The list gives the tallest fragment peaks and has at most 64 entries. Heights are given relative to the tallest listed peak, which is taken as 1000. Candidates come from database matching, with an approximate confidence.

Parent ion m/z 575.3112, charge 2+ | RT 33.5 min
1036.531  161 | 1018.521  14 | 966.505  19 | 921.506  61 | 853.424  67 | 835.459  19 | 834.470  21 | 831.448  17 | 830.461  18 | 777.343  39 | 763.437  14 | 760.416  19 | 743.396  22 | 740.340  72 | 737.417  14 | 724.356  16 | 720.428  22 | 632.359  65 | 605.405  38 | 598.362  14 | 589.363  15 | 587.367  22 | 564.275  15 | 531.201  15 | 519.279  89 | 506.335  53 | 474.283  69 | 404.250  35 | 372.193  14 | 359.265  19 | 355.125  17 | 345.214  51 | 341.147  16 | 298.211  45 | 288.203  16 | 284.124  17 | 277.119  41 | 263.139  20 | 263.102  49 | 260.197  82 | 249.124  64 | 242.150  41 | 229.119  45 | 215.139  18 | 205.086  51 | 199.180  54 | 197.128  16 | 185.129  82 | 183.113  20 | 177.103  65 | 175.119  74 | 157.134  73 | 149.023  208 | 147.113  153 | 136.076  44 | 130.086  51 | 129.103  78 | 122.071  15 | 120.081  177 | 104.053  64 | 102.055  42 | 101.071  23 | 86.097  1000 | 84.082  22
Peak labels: 84.082 imm(K-NH3), 86.097 imm(L/I), 120.081 imm(F), 129.103 y1-H2O, 130.086 y1-NH3, 147.113 y1, 229.119 b2, 260.197 y2, 359.265 y3, 506.335 y4, 605.405 y5, 720.428 y6, 834.470 y7, 921.506 y8, 1018.521 y9-H2O, 1036.531 y9
Best candidate: LN[Deamidated]SNDVFVLK [firm, 99%]
Mods: deamidation on N2 | Precursor error: +0.1 ppm

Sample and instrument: Biological source: Homo sapiens. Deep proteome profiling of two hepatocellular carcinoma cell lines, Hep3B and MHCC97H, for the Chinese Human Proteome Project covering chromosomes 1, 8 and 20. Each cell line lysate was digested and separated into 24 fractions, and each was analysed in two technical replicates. Conditions of this sample: run type: fraction series; strain: Hep3B; material: cells; health: hepatocellular carcinoma; method: Q Exactive, data-dependent LC-MS/MS; fraction: fraction 4. How were the ions fragmented? By HCD.